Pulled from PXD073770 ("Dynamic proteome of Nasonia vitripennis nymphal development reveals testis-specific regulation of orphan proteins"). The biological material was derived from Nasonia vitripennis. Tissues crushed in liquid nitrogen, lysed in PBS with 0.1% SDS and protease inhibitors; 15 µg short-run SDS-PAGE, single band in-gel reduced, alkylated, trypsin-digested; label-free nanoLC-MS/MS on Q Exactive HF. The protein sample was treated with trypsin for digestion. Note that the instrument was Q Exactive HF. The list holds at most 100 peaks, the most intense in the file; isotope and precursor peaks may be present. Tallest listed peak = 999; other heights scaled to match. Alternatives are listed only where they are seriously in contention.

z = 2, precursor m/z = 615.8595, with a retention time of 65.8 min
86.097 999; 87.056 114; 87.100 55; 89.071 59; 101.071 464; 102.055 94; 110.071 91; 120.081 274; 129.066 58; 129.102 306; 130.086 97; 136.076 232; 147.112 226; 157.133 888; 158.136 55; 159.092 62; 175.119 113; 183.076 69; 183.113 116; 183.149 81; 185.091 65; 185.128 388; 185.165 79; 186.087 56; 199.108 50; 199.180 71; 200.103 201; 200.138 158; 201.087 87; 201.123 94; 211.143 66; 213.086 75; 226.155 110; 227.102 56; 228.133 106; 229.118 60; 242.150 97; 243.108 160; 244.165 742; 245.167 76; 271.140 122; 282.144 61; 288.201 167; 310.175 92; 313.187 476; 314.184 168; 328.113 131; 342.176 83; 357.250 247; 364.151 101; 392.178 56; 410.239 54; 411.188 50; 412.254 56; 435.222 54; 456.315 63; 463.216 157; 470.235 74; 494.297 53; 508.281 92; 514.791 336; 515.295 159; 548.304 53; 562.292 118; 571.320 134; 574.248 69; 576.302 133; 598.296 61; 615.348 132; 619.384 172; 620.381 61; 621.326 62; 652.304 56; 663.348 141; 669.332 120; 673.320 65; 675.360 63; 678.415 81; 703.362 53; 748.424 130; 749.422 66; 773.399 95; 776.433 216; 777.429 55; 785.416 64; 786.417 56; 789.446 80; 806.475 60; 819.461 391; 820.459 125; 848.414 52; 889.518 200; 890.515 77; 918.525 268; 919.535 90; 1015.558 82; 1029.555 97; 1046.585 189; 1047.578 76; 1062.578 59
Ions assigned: 147.112 is y1 +K, 244.165 is y2 +P, 357.250 is y3 +L, 456.315 is y4 +V, 619.384 is y5 +Y, 748.424 is y6 +E, 819.461 is y7 +A, 918.525 is y8 +V, 1046.585 is y9 +Q, 185.128 is b2 +AI, 313.187 is b3 +Q, 412.254 is b4 +V, 129.102 is y1-H2O, 130.086 is y1-NH3, 226.155 is y2-H2O, 1029.555 is y9-NH3, 514.791 is y9-H2O++, 157.133 is a2, 183.076 is int. AE-H2O, 183.149 is int. LP-CO, 200.138 is int. QV-CO, 201.087 is int. AE, 211.143 is int. LP, 228.133 is int. QV, 242.150 is int. IQ, 364.151 is int. AEY, 392.178 is int. EYV, 463.216 is int. VAEY, 86.097 is immonium L/I, 101.071 is immonium Q, 102.055 is immonium E, 136.076 is immonium Y, 87.100 is immonium L/I 13C, 158.136 is a2 13C, 245.167 is y2 13C, 515.295 is y9-H2O++ 13C, 620.381 is y5 13C, 749.422 is y6 13C, 820.459 is y7 13C, 919.535 is y8 13C
Sequences that fit:
1. AIQVAEYVLPK (99%)
PTMs: none
Chemical formula: C58H95N13O16
Precursor error: +2.0 ppm
Intensity explained: 61%
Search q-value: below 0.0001
Observed mass: 1229.704 Da
Residues the ladder does not order: A1-I2